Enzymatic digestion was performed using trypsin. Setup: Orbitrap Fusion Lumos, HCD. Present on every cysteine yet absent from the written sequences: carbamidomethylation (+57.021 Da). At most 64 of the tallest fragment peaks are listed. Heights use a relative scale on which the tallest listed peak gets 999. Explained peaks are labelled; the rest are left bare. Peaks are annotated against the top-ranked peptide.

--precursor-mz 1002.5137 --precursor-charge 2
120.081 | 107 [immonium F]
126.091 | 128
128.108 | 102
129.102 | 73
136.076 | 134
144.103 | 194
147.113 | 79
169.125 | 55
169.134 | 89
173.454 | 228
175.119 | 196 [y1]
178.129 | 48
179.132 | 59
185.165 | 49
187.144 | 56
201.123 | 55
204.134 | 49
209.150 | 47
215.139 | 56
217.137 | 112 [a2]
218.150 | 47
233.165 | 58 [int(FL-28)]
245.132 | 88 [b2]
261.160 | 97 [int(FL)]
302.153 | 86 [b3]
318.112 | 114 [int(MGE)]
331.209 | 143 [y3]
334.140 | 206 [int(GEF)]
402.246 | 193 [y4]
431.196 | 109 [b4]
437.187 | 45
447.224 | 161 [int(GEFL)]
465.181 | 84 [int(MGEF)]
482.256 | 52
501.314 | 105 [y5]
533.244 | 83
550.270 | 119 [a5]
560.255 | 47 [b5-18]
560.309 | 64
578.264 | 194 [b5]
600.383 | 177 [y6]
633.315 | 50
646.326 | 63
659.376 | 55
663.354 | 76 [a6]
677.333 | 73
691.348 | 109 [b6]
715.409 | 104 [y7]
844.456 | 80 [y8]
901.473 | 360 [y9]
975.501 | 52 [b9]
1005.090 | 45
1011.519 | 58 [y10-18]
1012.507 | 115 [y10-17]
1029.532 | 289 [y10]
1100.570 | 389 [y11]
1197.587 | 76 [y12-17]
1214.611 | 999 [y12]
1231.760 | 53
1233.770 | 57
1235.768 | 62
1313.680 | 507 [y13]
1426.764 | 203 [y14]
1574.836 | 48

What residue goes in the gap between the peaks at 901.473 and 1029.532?
Delta = 128.059; match: glutamine (Q) (residue mass 128.059).

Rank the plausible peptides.
- LMGEFLVNAQGEDVVAGVR - 0.99

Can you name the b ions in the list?
b2, b3, b4, b5, b6 and b9.